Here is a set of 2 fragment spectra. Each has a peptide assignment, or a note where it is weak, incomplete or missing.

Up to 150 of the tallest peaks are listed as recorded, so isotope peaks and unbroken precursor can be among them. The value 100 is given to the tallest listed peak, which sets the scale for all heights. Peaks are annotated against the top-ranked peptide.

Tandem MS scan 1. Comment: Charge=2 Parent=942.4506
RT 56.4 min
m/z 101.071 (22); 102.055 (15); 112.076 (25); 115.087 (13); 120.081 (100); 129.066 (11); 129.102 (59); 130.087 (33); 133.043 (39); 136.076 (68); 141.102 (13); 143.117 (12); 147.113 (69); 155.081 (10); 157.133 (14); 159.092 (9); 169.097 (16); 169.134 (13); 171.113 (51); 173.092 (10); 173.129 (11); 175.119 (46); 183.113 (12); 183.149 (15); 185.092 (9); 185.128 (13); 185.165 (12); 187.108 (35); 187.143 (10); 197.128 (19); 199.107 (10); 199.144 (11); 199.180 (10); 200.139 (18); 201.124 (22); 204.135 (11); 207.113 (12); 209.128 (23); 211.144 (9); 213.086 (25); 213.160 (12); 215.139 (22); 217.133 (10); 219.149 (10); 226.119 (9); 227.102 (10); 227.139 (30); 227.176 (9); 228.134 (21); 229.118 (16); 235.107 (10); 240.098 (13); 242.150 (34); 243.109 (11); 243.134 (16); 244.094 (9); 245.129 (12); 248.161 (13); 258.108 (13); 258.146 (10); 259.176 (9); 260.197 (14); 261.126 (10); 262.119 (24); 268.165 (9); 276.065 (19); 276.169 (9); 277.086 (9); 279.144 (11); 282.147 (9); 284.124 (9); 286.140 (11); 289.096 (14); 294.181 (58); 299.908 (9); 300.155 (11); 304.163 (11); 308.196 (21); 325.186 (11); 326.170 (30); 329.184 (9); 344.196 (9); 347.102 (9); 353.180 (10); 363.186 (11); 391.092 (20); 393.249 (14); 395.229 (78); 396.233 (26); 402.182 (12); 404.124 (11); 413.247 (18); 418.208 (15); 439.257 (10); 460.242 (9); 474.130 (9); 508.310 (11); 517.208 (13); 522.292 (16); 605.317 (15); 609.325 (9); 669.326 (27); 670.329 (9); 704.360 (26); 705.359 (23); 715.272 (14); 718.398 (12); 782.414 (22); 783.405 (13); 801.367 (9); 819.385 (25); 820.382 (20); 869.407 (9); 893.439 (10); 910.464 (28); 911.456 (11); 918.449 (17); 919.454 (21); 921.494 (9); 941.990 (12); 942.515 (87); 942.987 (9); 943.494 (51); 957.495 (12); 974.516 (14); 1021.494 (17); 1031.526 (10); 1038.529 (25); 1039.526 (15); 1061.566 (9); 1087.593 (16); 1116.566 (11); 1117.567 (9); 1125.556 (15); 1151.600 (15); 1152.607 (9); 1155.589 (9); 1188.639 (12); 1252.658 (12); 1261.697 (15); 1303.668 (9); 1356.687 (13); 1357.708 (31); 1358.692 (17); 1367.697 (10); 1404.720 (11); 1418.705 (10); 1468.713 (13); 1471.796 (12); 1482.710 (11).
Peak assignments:
147.113 → y1
294.181 → y2
393.249 → y3
522.292 → y4
669.326 → y5
782.414 → y6
910.464 → y7
1038.529 → y8
1151.600 → y9
1252.658 → y10
1367.697 → y11
1482.710 → y12
171.113 → b2
242.150 → b3
402.182 → b4
517.208 → b5
129.102 → y1-H2O
130.087 → y1-NH3
276.169 → y2-H2O
893.439 → y7-NH3
1021.494 → y8-NH3
715.272 → b7-H2O
143.117 → a2
289.096 → internal GAC(cam)
347.102 → internal AC(cam)N(deam)
391.092 → internal C(cam)N(deam)D
404.124 → internal GAC(cam)N(deam)
101.071 → Imm-Q
102.055 → Imm-E
120.081 → Imm-F
133.043 → Imm-C(cam)
670.329 → y5 M+1
1039.526 → y8 M+1
1152.607 → y9 M+1
Sequence: LGAC(cam)N(deam)DTLQQLM(ox)EVFK
How sure: strong
Modifications: carbamidomethylation on C4, deamidation on N5 and oxidation on M12; From protein: Antithrombin-III (SERPINC1, P01008); Location: 124-139

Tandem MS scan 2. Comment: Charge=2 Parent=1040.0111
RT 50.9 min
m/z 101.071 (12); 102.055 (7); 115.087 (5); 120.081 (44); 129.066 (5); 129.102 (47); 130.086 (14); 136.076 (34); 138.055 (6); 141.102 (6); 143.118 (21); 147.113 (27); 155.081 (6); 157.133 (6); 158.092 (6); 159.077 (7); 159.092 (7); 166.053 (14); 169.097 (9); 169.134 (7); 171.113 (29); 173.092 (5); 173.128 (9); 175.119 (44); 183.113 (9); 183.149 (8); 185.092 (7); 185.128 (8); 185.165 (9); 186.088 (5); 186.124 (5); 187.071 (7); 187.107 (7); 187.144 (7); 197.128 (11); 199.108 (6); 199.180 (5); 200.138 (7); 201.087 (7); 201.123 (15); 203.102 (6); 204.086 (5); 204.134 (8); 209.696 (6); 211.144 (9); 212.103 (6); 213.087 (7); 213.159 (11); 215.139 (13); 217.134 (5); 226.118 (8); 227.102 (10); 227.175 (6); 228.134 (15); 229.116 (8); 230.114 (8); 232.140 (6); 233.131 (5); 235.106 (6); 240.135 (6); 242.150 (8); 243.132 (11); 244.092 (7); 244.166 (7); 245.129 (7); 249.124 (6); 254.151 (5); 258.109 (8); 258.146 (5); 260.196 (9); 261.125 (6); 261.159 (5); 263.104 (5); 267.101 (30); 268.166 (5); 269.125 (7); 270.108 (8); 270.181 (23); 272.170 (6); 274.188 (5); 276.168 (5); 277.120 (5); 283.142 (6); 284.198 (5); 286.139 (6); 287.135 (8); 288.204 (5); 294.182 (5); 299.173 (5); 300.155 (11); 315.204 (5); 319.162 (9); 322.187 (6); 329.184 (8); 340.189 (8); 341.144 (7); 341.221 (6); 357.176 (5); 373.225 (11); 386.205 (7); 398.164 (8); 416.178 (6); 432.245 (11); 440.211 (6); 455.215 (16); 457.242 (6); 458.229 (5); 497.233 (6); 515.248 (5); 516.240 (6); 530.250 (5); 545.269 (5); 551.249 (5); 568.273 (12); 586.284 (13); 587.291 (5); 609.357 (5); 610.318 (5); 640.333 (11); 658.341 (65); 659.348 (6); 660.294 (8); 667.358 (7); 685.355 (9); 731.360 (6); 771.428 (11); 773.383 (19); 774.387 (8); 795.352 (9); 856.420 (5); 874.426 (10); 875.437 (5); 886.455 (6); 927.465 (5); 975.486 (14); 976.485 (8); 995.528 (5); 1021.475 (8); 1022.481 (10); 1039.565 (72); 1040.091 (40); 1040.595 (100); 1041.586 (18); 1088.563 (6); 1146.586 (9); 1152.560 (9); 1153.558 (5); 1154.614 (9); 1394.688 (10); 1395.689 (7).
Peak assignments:
166.053 → y1
267.101 → y2
795.352 → y7
1152.560 → y10
1394.688 → y12
171.113 → b2
300.155 → b3
357.176 → b4
458.229 → b5
586.284 → b6
685.355 → b7
203.102 → y2-CH4SO
731.360 → y7-CH4SO
1021.475 → y9-H2O
1088.563 → y10-CH4SO
440.211 → b5-H2O
568.273 → b6-H2O
143.118 → a2
329.184 → a4
101.071 → Imm-Q
102.055 → Imm-E
120.081 → Imm-F
587.291 → b6 M+1
1022.481 → y9-H2O M+1
1153.558 → y10 M+1
1395.689 → y12 M+1
Sequence: VAEGTQVLELPFKGDDITM(ox)
How sure: moderate

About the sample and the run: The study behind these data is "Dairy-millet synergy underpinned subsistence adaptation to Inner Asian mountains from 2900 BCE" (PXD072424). Taxon: Homo sapiens. The sample: material: dental calculus; extract: EDTA demineralization, FASP tryptic digest. Peptides were generated by digestion with trypsin. Mass spectrometer: Q Exactive HF.